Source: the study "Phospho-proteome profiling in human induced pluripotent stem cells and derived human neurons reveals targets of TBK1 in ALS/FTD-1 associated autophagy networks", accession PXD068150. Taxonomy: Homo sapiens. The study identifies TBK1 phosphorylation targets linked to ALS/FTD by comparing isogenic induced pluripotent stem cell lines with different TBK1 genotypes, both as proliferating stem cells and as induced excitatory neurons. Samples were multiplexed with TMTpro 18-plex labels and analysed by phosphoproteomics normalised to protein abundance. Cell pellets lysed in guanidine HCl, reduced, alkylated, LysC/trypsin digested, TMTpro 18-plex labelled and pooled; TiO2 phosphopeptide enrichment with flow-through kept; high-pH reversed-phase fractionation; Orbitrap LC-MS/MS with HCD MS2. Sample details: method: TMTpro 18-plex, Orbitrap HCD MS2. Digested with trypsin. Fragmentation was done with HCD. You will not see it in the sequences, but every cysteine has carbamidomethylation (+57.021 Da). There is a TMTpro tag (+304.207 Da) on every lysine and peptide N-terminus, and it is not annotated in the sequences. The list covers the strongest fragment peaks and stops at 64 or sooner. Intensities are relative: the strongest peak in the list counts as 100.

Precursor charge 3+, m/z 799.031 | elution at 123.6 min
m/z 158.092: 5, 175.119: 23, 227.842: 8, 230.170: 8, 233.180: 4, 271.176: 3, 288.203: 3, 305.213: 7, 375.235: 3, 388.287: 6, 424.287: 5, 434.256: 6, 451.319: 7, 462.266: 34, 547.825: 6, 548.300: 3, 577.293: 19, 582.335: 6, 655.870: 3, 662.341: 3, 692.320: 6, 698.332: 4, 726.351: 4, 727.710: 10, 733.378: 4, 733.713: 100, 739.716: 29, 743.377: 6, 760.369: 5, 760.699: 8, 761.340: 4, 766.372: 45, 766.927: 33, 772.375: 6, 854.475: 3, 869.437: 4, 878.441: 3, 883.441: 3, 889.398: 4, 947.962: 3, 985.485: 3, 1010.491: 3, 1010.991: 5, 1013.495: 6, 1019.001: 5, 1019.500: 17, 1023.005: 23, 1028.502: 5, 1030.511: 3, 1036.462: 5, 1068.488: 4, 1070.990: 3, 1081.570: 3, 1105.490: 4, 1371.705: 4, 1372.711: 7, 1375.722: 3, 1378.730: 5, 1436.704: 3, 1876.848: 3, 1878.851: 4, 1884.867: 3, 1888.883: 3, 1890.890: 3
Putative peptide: ENNKS[Phospho]FQS[Phospho]DDSSLR 0.99
PTMs: phosphorylation on S5 and phosphorylation on S8
Chemical formula: C81[13C]14H155N23[15N]4O40P2
Theoretical neutral mass: 2394.0751 Da
Source protein: Mis18-binding protein 1 (MIS18BP1, Q6P0N0)
Residues: 168-181
Fragment matches:
175.119,y1
288.203,y2
375.235,y3
462.266,y4
577.293,y5
692.320,y6
434.256,b1
548.300,b2
662.341,b3
547.825,b4^2
158.092,y1-NH3
271.176,y2-NH3
761.340,y7-H3PO4
889.398,y8-H3PO4
1036.462,y9-H3PO4
582.335,b5-H3PO4^2
655.870,b6-H3PO4^2
760.369,b7-NH3^2
766.372,parent-H3PO4^3
305.213,cleaved tag